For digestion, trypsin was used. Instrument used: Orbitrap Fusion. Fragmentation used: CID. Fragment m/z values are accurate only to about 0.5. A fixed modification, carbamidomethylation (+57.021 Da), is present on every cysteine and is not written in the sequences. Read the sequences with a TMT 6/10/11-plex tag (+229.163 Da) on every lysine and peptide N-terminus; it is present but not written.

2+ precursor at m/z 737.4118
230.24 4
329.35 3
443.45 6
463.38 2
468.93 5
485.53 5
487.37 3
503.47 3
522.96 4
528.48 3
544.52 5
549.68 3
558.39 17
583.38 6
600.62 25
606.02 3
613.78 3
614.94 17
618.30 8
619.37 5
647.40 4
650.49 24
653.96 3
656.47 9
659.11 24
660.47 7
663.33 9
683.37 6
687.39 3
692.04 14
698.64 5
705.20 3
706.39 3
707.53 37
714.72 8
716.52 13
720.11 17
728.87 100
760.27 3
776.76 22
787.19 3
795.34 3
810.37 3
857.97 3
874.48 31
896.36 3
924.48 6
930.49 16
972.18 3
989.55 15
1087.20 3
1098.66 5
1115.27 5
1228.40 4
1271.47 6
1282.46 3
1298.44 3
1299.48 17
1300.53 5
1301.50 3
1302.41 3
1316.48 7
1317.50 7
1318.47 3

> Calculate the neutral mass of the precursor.
Neutral mass = 2 × (m/z − 1.00728) = 1472.809 Da.

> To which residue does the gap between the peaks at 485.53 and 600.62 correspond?
Subtraction gives 115.09, which matches the residue mass of aspartate (D) (115.03).

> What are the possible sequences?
{"VRDNICGALAR": "99%"}

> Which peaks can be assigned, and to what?
487.37 y5; 647.40 y6; 874.48 y8; 989.55 y9; 329.35 b1; 485.53 b2; 600.62 b3; 558.39 b8(2+); 614.94 b9(2+); 1299.48 b10; 650.49 b10(2+); 583.38 b3-NH3; 1098.66 b8-NH3; 728.87 parent-H2O(2+); 1300.53 b10 iso1

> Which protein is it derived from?
Importin-4 (IPO4, Q8TEX9), residues 957 to 967.